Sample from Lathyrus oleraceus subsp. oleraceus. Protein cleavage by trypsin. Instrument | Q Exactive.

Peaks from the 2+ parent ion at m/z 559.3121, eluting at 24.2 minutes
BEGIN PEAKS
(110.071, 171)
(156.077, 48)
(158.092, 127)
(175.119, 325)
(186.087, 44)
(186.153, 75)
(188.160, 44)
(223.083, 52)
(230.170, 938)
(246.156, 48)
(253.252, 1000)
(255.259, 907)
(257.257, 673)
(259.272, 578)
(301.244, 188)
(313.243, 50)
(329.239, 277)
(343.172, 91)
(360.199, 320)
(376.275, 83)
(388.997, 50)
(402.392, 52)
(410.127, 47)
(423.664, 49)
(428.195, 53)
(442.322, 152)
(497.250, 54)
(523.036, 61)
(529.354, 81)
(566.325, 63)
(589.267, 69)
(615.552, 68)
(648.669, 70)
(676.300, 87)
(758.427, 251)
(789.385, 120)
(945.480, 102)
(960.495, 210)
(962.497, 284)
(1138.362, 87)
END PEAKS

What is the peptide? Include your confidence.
{"[TMT6plex]-VLSNDNAR": "99%"}

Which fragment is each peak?
y1	175.119
y2	246.156
y3	360.199
y5	589.267
y6	676.300
y7	789.385
b1	329.239
b2	442.322
b3	529.354
b5	758.427
y1-NH3	158.092
y3-NH3	343.172
a1	301.244
cleaved tag	230.170

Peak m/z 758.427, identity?
m/z 758.427 = b5; the first 5 residues (VLSND), charge 1+.

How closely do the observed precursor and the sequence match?
Calc. m/z 559.3118, error +0.6 ppm.

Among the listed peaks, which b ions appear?
b1, b2, b3 and b5.